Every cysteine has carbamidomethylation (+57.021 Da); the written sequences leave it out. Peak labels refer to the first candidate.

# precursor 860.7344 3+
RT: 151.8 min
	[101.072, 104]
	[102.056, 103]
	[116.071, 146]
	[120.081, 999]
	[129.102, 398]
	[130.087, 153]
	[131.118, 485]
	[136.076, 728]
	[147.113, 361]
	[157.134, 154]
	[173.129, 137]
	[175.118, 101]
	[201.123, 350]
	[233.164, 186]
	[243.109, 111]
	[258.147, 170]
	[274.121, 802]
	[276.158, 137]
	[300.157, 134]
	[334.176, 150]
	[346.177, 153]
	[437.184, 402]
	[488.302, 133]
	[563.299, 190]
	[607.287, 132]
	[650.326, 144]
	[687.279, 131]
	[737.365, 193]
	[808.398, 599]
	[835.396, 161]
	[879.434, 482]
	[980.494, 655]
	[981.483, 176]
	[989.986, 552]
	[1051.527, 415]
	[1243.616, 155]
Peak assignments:
147.11	y1
276.16	y2
563.30	y5
650.33	y6
737.37	y7
808.40	y8
879.43	y9
274.12	b2
437.18	b3
607.29	b5
835.40	b7
129.10	y1-18
130.09	y1-17
258.15	y2-18
173.13	internal-SL-28
201.12	internal-SL
334.18	internal-YVA
102.06	Imm-E
120.08	Imm-F
136.08	Imm-Y
Proposed peptides:
- LCYVALDFEQEMAMAASSSSLEK [good]
Molecular formula: C110H174N26O39S3
Calculated monoisotopic mass: 2579.1594 Da
Mass error: +8.5 ppm
Explained intensity: 64%
Bond coverage: 11 of 22
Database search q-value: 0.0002
From protein: POTE ankyrin domain family member I (POTEI, P0CG38)
Organism: Homo sapiens
Measured neutral mass: 2579.181 Da
Stretches of unproven order: L1-C2, V4-A5, L6-D7, F8-M14, S19-L21

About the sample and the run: Organisms in this study: Homo sapiens and Mus musculus. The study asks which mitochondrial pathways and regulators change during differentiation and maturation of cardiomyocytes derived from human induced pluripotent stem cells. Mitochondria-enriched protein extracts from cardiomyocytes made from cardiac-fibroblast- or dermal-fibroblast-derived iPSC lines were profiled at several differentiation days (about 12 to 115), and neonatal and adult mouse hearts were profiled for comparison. Conditions of this sample: material: iPSC-derived cardiomyocytes; time: day 12 of differentiation; extract: mitochondria-enriched protein extract. The proteins were cleaved with trypsin. Mass spectrometer: Q Exactive.